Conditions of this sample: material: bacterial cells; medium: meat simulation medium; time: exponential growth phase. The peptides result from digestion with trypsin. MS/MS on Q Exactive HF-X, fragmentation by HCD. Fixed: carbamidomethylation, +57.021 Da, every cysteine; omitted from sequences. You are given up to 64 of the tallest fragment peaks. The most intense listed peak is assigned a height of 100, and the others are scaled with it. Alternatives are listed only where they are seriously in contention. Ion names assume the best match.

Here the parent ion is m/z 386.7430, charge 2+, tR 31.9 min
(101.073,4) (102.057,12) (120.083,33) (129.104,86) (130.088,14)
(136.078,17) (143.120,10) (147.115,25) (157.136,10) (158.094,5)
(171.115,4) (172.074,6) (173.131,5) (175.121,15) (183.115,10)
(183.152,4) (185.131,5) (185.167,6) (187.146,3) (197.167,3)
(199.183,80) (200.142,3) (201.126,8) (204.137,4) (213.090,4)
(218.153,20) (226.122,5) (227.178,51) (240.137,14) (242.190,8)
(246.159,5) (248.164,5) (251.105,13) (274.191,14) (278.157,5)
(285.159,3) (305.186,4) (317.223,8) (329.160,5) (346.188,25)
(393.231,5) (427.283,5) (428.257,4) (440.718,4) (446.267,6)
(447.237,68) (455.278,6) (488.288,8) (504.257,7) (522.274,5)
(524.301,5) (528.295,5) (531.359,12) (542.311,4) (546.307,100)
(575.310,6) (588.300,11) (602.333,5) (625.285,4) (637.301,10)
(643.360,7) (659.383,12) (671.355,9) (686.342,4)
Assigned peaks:
ion	m/z
y1	175.121
y4	346.188
y5	447.237
y6	546.307
b2	227.178
y1-NH3	158.094
y4-NH3	329.160
y6-H2O	528.295
a2	199.183
internal GGG	172.074
internal VT-CO	173.131
internal VT-H2O	183.115
internal VT	201.126
Best candidate: LLVTGGGR
How sure: very high, 99%
Chemical formula: C33H61N11O10
Calculated monoisotopic mass: 771.4603 Da
Bond coverage: 4 of 7
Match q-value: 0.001
Observed mass: 771.471 Da